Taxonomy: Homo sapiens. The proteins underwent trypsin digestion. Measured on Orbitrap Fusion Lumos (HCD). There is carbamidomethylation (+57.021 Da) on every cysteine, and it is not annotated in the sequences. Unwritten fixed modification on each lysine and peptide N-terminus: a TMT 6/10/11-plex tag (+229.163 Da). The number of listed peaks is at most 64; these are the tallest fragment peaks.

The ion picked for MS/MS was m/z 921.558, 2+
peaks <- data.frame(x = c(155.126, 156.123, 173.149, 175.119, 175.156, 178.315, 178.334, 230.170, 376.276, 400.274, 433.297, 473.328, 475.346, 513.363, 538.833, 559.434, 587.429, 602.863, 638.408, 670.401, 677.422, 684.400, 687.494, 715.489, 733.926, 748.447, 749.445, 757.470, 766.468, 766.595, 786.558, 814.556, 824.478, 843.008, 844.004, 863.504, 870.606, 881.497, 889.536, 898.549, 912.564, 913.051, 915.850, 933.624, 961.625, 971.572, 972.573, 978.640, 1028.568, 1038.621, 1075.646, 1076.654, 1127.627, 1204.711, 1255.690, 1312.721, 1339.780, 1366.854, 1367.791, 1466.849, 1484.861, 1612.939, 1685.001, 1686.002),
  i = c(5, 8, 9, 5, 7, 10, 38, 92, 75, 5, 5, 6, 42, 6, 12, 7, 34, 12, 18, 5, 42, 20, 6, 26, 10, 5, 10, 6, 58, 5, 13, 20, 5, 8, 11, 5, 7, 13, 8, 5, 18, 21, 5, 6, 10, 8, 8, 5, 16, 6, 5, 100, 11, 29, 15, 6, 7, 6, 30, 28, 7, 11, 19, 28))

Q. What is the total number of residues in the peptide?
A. Number of residues: 9.

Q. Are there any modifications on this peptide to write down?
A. The answer is no.

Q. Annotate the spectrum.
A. 1076.654 b5, 230.170 cleaved tag, 376.276 y1, 766.468 y4, 475.346 y2, 587.429 b1, 1204.711 b6, 1466.849 b8, 715.489 b2, 913.051 precursor-NH3²⁺, 814.556 b3, 638.408 y3, 912.564 precursor-H2O²⁺, 1028.568 y6, 1255.690 y8, 786.558 a3, 881.497 y5, 538.833 b5²⁺, 602.863 b6²⁺, 1127.627 y7, 733.926 b8²⁺, 749.445 y4-NH3, 961.625 b4, 559.434 a1, 687.494 a2

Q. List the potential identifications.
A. {"KQVFDQYVK": 0.99}